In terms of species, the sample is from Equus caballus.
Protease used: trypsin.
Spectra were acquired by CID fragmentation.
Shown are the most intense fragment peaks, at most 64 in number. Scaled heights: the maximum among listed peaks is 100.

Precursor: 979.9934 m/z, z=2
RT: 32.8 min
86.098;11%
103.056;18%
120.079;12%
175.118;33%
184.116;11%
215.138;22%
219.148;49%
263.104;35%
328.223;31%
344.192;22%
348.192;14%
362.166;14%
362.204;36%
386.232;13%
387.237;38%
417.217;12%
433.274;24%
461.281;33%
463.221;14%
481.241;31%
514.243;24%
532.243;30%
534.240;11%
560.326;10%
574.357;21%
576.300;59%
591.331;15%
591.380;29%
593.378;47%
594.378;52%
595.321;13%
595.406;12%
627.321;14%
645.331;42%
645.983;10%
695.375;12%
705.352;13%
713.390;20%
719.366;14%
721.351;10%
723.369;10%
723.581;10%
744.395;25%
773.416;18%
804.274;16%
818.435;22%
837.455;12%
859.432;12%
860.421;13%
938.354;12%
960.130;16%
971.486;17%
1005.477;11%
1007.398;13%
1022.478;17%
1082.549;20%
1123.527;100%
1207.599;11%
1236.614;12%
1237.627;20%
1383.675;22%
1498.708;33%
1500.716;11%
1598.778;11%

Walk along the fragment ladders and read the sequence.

The precursor appears at m/z 979.9934 with charge 2+; its neutral mass is 1957.972 Da.

Here is the y series, read from the C-terminus and starting from water plus a proton (19.018):
y1 175.118: +156.100 = R
y3 417.217: +242.099 = a mass that would fit N + Q
y4 532.243: +115.026 = D
y5 645.331: +113.088 = L/I
y6 744.395: +99.064 = V
y7 859.432: +115.037 = D
y8 1022.478: +163.046 = Y
y9 1123.527: +101.049 = T
y10 1236.614: +113.087 = L/I
y11 1383.675: +147.061 = F
y12 1498.708: +115.033 = D
From the end of the y ladder to the whole peptide (MH+): 460.27 = a stretch that the mass alone does not identify

b series, N-terminal residue first, counted from a proton (1.007):
b2 215.138: +214.131 = a mass that would fit L/I + T
b3 362.204: +147.066 = F
b4 461.281: +99.077 = V
b5 576.300: +115.019 = D
b6 723.369: +147.069 = F

These singly charged ions give only part of the sequence: <214.131>FVDFLTYDVLD<242.099>R. L is written for L/I.

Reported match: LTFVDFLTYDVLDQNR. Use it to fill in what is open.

Gap 214.131 -> LT (214.132)
Gap 242.099 -> QN (242.102)
Peptide mass: 1957.979 Da (calculated).

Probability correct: 0.99
Fragment ions: 86.098: imm L/I | 120.079: imm F | 175.118: y1 | 215.138: b2 | 344.192: b3-H2O | 348.192: TFV internal | 362.166: FVD internal | 362.204: b3 | 417.217: y3 | 461.281: b4 | 514.243: y4-H2O | 532.243: y4 | 576.300: b5 | 627.321: y5-H2O | 645.331: y5 | 695.375: a6 | 705.352: b6-H2O | 723.369: b6 | 744.395: y6 | 818.435: b7-H2O | 859.432: y7 | 971.486: precursor-NH3^2 | 1022.478: y8 | 1082.549: b9-H2O | 1123.527: y9 | 1236.614: y10 | 1383.675: y11 | 1498.708: y12